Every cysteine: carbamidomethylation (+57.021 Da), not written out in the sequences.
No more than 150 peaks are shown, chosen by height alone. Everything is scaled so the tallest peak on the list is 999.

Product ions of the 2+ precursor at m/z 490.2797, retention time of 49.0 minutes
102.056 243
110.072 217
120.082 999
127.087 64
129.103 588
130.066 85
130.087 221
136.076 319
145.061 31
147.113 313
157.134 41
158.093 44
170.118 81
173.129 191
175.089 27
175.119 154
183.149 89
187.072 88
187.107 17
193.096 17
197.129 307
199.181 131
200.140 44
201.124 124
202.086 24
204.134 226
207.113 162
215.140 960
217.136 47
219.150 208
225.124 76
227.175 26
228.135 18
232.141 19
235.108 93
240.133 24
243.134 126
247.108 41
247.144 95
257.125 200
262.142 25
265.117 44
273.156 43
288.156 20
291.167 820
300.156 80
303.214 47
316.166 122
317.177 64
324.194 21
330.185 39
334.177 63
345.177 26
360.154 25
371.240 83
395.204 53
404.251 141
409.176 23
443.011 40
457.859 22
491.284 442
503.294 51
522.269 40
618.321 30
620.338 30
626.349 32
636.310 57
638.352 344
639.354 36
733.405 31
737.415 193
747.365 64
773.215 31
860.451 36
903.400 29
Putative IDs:
* EIVFSISGK (firm, 99%)
Mods: none
Theoretical neutral mass: 978.5386 Da
Precursor mass error: +6.4 ppm
Backbone bonds with an ion: 6 of 8
Precursor neutral mass: 978.545 Da
Stretches of unproven order: E1-I2, F4-S5
Peak labels: 147.11 (y1), 204.13 (y2), 291.17 (y3), 404.25 (y4), 638.35 (y6), 737.42 (y7), 243.13 (b2), 129.10 (y1-H2O), 130.09 (y1-NH3), 187.11 (y2-NH3), 273.16 (y3-H2O), 620.34 (y6-H2O), 225.12 (b2-H2O), 324.19 (b3-H2O), 102.06 (a1), 215.14 (a2), 145.06 (internal SG), 173.13 (internal SI-CO), 201.12 (internal SI), 207.11 (internal FS-CO), 219.15 (internal VF-CO), 235.11 (internal FS), 247.14 (internal VF), 288.16 (internal SIS), 316.17 (internal VFS-H2O), 334.18 (internal VFS), 345.18 (internal SISG), 120.08 (immonium F), 639.35 (y6 isotope)
Likely also present: EYLAMLEDAEKR (3+, m/z 489.91): 175.12 (y1), 303.21 (y2), 503.29 (y4), 618.32 (y5), 747.37 (y6), 860.45 (y7)

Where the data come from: The digest was prepared with trypsin. Acquisition instrument: Q Exactive.